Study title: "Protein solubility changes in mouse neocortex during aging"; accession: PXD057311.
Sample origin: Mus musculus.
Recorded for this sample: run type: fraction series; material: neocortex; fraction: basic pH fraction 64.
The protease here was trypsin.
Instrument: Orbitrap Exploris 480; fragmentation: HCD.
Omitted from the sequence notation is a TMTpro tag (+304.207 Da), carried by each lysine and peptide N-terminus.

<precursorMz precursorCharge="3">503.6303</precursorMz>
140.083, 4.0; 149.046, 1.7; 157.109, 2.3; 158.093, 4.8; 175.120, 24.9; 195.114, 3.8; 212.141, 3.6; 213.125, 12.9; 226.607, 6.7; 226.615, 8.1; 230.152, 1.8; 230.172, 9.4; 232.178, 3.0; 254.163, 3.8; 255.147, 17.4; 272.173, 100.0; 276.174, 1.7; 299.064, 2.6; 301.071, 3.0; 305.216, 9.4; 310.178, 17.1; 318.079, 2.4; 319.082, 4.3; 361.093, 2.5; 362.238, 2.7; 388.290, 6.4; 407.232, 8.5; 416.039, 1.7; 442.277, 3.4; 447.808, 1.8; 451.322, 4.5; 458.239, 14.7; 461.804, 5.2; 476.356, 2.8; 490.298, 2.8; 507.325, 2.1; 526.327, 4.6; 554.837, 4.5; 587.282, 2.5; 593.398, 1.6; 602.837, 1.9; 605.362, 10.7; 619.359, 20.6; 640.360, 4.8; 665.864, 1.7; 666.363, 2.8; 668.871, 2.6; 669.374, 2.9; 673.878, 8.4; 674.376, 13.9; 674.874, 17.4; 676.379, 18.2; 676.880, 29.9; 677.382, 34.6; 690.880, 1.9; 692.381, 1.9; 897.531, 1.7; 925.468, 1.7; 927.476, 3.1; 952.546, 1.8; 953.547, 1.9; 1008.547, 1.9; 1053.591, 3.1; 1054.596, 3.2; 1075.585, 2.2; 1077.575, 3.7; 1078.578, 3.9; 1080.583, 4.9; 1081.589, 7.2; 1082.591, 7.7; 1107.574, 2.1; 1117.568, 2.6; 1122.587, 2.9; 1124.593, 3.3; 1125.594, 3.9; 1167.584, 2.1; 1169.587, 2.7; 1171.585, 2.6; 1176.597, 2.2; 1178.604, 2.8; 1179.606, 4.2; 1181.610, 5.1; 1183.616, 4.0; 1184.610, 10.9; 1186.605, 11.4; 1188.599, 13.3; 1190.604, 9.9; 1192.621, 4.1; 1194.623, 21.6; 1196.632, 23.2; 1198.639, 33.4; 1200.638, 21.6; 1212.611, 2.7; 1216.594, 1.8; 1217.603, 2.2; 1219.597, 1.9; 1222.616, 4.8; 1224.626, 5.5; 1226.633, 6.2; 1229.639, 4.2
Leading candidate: GQKEGEPR
Confidence: 99%
Modified residues: only the fixed ones | Chemical formula: C52[13C]14H111N15[15N]4O20 | Theoretical neutral mass: 1507.8604 Da | Matched intensity: 29% | Cleavages seen: 7 of 7 | Protein: Plastin-3 (Pls3, Q99K51) | Protein positions: 313-320 | Order taken from the database: none
Annotation: 157.109 -> y1-H2O, 158.093 -> y1-NH3, 175.120 -> y1, 254.163 -> y2-H2O, 255.147 -> y2-NH3, 272.173 -> y2, 305.216 -> whole tag, 362.238 -> b1, 458.239 -> y4, 461.804 -> b3²⁺, 490.298 -> b2, 526.327 -> b4²⁺, 554.837 -> b5²⁺, 587.282 -> y5, 619.359 -> b6²⁺